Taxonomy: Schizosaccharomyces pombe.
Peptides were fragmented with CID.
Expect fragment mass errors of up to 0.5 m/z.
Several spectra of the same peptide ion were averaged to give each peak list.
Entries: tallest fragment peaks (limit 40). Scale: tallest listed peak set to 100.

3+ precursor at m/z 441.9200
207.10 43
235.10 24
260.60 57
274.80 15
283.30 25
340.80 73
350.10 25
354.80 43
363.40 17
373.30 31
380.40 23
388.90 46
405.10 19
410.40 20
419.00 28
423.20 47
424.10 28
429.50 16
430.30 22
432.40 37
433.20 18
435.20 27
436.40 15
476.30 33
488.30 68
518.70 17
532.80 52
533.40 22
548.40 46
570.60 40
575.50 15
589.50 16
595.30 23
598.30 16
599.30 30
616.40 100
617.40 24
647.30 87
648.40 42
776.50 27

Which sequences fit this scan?
ALHLLC[+57.0215]QDLLK [confident]

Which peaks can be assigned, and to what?
b5(2+) 274.80
b6(2+) 354.80
y3 373.30
y6(2+) 388.90
b7(2+) 419.00
b8(2+) 476.30
y4 488.30
b9(2+) 532.80
b5 548.40
y9(2+) 570.60
b10(2+) 589.50
y5 616.40
y5+i 617.40
y6 776.50